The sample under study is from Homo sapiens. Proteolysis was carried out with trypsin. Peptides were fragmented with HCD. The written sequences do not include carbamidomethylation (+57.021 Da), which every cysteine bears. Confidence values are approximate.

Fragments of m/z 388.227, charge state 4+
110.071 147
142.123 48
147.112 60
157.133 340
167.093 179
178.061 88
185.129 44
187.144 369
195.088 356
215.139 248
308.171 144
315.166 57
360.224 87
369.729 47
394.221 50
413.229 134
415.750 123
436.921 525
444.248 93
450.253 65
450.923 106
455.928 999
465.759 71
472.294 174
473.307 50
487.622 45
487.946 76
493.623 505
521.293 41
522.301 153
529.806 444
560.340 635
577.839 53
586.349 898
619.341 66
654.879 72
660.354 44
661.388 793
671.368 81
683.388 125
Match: ALGHLDLSGNRLRK, probability 99%
Modifications: none; Calculated monoisotopic mass: 1548.8849 Da; Protein match: Leucine-rich alpha-2-glycoprotein (LRG1, P02750); Protein's organism: Homo sapiens; Observed mass: 1548.879 Da; Residues whose order the peaks leave open: S8-R13
Interpreted peaks:
110.071	immonium H
147.112	y1+
157.133	a2+
167.093	internal GH-CO
185.129	b2+
195.088	internal GH
308.171	internal LGH
415.750	y7++
436.921	y11+++
455.928	y12+++
472.294	y8++
493.623	y13+++
521.293	y9-NH3++
529.806	y9++
577.839	y10-NH3++
586.349	y10++
654.879	y11++
683.388	y12++